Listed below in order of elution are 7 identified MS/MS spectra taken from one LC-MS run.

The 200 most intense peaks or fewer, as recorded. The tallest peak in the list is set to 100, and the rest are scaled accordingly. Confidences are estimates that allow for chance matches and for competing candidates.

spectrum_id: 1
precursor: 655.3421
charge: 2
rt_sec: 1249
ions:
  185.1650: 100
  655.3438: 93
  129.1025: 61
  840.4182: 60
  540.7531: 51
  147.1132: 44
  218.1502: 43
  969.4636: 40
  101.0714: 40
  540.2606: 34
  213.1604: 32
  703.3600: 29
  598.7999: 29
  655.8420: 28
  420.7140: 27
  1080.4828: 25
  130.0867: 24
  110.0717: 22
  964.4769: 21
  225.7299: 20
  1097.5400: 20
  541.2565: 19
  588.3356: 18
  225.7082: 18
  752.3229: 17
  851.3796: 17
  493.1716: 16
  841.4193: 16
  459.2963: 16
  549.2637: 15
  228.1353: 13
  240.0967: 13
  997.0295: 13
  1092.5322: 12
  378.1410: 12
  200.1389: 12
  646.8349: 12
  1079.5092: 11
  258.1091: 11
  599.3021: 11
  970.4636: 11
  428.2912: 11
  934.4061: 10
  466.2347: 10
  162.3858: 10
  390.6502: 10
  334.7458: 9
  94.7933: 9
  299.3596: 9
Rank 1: IVQEHDELQAK
Confidence: 99%
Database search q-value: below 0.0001
Fragment annotation:
immonium Q	101.0714
immonium H	110.0717
y1-H2O	129.1025
y1-NH3	130.0867
y1	147.1132
a2	185.1650
y2-H2O	200.1389
b2	213.1604
y2	218.1502
internal VQ	228.1353
internal QE-H2O	240.0967
internal QE	258.1091
y7++	420.7140
y4	459.2963
y9-H2O++	540.2606
y9-NH3++	540.7531
y9-NH3++ isotope	541.2565
y9++	549.2637
y5	588.3356
y10++	598.7999
y10++ isotope	599.3021
precursor-NH3++	646.8349
precursor++	655.3438
precursor++ isotope	655.8420
y6	703.3600
y7	840.4182
y7 isotope	841.4193
b7	851.3796
b8	964.4769
y8	969.4636
y8 isotope	970.4636
y9-H2O	1079.5092
y9-NH3	1080.4828
b9	1092.5322

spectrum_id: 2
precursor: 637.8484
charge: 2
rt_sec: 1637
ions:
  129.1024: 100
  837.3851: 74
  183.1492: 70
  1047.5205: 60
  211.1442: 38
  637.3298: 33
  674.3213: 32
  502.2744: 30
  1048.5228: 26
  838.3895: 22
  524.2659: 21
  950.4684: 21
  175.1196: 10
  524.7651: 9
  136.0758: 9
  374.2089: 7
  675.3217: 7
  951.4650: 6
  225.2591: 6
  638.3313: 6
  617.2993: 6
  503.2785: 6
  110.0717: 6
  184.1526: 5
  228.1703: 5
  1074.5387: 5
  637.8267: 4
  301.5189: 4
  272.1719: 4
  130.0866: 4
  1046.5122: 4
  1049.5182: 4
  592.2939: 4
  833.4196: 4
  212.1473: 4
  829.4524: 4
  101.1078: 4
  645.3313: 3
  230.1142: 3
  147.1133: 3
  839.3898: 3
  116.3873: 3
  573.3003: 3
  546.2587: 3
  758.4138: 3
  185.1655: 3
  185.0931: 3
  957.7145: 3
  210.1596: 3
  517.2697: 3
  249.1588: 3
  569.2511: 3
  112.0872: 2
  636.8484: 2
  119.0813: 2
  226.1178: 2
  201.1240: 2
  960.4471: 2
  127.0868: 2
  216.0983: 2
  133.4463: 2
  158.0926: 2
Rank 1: KVPLYGDGGNVR
Confidence: 99%
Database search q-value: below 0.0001
Fragment annotation:
a1	101.1078
immonium R-NH3	112.0872
immonium Y	136.0758
y1-NH3	158.0926
y1	175.1196
b2-H2O	210.1596
b2-NH3	211.1442
b2-NH3 isotope	212.1473
b2	228.1703
internal PLY	374.2089
y5	502.2744
y5 isotope	503.2785
y10++	524.2659
y10++ isotope	524.7651
internal PLYGD	546.2587
y6	617.2993
y7	674.3213
y7 isotope	675.3217
y8	837.3851
y8 isotope	838.3895
y8 2nd isotope	839.3898
y9	950.4684
y9 isotope	951.4650
y10	1047.5205
y10 isotope	1048.5228
y10 2nd isotope	1049.5182
Likely also present: TTGGMALQASSPR (2+, m/z 638.82): y2 272.1719, y5 517.2697, y6 645.3313, y7 758.4138, y8 829.4524, y11 1074.5387

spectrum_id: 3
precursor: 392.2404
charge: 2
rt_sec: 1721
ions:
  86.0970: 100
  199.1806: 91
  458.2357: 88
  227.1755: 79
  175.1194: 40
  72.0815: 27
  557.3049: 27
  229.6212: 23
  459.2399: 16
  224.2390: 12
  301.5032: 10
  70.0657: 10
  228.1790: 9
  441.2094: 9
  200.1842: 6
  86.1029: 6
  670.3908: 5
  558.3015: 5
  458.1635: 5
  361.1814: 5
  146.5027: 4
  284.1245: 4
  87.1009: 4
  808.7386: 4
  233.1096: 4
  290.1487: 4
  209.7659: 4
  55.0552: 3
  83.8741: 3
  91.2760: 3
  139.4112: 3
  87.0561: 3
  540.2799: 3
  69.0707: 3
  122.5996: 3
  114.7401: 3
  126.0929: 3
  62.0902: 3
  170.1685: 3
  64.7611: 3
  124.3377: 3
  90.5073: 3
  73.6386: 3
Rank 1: ILVPADR
Confidence: 99%
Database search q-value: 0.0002
Fragment annotation:
immonium P	70.0657
immonium V	72.0815
immonium L/I	86.0970
immonium L/I isotope	87.1009
y1	175.1194
a2	199.1806
a2 isotope	200.1842
b2	227.1755
b2 isotope	228.1790
y4++	229.6212
internal PAD	284.1245
y2	290.1487
y3	361.1814
y4-NH3	441.2094
y4	458.2357
y4 isotope	459.2399
y5-NH3	540.2799
y5	557.3049
y6	670.3908

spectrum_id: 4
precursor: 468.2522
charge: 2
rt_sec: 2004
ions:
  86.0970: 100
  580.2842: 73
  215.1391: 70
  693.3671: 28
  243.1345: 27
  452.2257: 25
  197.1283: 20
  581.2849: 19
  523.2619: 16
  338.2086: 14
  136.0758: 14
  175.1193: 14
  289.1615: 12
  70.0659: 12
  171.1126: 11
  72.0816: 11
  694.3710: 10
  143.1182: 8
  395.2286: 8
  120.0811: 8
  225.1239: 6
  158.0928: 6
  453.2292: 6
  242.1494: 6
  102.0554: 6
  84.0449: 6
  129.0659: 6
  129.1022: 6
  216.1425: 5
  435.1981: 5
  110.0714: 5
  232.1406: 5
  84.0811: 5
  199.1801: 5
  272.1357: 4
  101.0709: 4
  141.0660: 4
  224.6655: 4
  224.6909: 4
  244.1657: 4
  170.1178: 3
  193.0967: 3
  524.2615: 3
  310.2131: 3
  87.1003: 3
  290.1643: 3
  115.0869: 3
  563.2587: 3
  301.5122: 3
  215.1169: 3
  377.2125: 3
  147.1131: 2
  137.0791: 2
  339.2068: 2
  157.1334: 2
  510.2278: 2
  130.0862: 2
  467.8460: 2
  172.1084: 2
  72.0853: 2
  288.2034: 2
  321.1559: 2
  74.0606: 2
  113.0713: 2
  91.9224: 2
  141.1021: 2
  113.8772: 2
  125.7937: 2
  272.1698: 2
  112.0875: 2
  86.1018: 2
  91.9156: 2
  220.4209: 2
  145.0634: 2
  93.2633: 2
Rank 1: ELLGAYGGR
Confidence: 99%
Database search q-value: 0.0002
Fragment annotation:
immonium E-H2O	84.0449
immonium L/I	86.0970
immonium L/I isotope	87.1003
internal GA-CO	101.0709
a1	102.0554
immonium R-NH3	112.0875
internal GA	129.0659
immonium Y	136.0758
immonium Y isotope	137.0791
internal LG-CO	143.1182
y1-NH3	158.0928
internal LG	171.1126
y1	175.1193
y2-NH3	215.1169
a2	215.1391
a2 isotope	216.1425
b2-H2O	225.1239
y2	232.1406
internal LGA	242.1494
b2	243.1345
y3-NH3	272.1357
y3	289.1615
y3 isotope	290.1643
b3-H2O	338.2086
b4-H2O	395.2286
y4-NH3	435.1981
y4	452.2257
y4 isotope	453.2292
y5	523.2619
y5 isotope	524.2615
y6-NH3	563.2587
y6	580.2842
y6 isotope	581.2849
y7	693.3671
y7 isotope	694.3710

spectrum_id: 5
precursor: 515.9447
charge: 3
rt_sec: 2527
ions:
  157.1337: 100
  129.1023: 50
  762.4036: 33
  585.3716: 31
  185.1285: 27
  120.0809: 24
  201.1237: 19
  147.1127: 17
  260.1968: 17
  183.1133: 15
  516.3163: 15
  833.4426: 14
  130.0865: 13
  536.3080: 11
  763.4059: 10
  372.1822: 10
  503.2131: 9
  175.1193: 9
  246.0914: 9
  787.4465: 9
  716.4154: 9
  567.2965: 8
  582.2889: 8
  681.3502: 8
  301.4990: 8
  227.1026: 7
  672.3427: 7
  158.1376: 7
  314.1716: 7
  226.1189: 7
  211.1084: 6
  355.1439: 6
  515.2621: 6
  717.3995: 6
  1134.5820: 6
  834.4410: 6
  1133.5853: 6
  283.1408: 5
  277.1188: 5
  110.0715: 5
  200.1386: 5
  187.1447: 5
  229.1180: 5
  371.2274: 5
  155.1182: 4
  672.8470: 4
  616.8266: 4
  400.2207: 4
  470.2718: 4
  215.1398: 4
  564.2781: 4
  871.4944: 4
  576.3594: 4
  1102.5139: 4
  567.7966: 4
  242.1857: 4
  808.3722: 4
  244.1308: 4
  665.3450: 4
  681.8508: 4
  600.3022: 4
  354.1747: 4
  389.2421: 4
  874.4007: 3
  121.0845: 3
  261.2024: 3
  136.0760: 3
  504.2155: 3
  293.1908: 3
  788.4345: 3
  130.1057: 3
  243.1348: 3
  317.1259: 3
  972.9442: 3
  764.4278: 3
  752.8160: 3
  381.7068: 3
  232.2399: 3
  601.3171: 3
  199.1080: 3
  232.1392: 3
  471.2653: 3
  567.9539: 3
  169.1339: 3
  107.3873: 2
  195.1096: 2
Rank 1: AIEVGDKAPEFELK
Confidence: 99%
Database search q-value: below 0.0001
Fragment annotation:
immonium F	120.0809
immonium F isotope	121.0845
y1-H2O	129.1023
y1-NH3	130.0865
y1-H2O isotope	130.1057
y1	147.1127
a2	157.1337
a2 isotope	158.1376
b2	185.1285
internal PE-CO	199.1080
internal KA	200.1386
internal EV-CO	201.1237
internal EV-H2O	211.1084
internal IE-CO	215.1398
internal PE	227.1026
internal EV	229.1180
y2-H2O	242.1857
internal IE	243.1348
internal DK	244.1308
y2	260.1968
y2 isotope	261.2024
internal EF	277.1188
b3	314.1716
y3-H2O	371.2274
y6++	381.7068
y3	389.2421
internal VGDK	400.2207
internal PEFE	503.2131
internal PEFE isotope	504.2155
y4	536.3080
y10++	567.2965
y10++ isotope	567.7966
y11++	616.8266
y5	665.3450
y12-H2O++	672.3427
y12-H2O++ isotope	672.8470
y12++	681.3502
y12++ isotope	681.8508
y6	762.4036
y6 isotope	763.4059
y7	833.4426
y7 isotope	834.4410
y10	1133.5853
y10 isotope	1134.5820
Likely also present: GGMAMPITVR (2+, m/z 516.77): y1 175.1193, b3 246.0914, b4 317.1259, y5 585.3716, y6 716.4154, y7 787.4465

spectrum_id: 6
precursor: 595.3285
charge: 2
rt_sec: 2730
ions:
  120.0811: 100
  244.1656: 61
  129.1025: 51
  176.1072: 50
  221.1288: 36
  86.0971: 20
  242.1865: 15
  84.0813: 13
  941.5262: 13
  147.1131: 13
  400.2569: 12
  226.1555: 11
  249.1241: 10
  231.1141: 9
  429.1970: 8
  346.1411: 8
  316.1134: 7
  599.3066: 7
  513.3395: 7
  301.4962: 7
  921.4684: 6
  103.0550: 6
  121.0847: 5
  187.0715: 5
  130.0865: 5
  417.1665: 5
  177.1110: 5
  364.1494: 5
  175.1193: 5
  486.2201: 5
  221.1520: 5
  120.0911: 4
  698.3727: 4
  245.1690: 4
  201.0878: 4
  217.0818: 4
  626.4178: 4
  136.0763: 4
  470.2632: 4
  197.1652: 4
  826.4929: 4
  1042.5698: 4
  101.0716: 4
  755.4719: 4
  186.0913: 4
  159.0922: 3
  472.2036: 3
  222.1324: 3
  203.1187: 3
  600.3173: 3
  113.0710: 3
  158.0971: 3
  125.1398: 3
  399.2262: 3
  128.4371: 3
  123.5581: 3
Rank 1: FTDAELIGVPK
Confidence: 99%
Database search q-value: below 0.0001
Fragment annotation:
immonium K-NH3	84.0813
immonium L/I	86.0971
immonium F	120.0811
immonium F isotope	121.0847
y1-H2O	129.1025
y1-NH3	130.0865
y1	147.1131
internal DA	187.0715
internal AE	201.0878
internal TD	217.0818
a2	221.1288
a2 isotope	222.1324
y2-H2O	226.1555
b2-H2O	231.1141
y2	244.1656
y2 isotope	245.1690
b2	249.1241
internal DAE	316.1134
b3-H2O	346.1411
b3	364.1494
y4	400.2569
internal DAEL	429.1970
y5	513.3395
y6	626.4178
y7	755.4719
y8	826.4929
y9	941.5262
y10	1042.5698

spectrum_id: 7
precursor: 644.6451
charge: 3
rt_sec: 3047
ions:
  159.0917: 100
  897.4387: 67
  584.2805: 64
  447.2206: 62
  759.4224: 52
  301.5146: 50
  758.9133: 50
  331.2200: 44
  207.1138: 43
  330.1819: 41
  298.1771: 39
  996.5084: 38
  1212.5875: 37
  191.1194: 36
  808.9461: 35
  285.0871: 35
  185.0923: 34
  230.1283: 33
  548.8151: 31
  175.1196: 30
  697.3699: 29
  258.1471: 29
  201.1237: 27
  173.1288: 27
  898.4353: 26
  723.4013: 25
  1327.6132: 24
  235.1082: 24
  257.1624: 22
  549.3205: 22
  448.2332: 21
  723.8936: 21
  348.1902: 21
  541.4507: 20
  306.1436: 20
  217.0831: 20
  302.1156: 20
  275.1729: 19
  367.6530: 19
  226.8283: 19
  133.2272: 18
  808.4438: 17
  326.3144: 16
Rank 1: ISFAWDSEVAEIHGDQK
Confidence: 99%
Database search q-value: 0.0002
Fragment annotation:
immonium W	159.0917
a2	173.1288
b2	201.1237
internal SF-CO	207.1138
internal SE	217.0831
internal SF	235.1082
y2-H2O	257.1624
y2-NH3	258.1471
y2	275.1729
internal WD	302.1156
internal SFA	306.1436
b3-H2O	330.1819
b3	348.1902
y4	447.2206
y5	584.2805
y6	697.3699
y8	897.4387
y8 isotope	898.4353
y9	996.5084
y11	1212.5875
y12	1327.6132

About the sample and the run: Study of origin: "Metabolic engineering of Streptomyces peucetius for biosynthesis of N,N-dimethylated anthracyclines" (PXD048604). The biological material was derived from Streptomyces peucetius subsp. caesius. Biomass lysed in SDS buffer, chloroform-methanol precipitation, RapiGest, DTT/iodoacetamide, trypsin digestion, StageTip C18 desalting; nanoLC (HSS T3 C18) on Q Exactive HF, positive DDA, MaxQuant LFQ. Proteins were subjected to digestion with trypsin. Instrument = Q Exactive HF; fragmentation = HCD.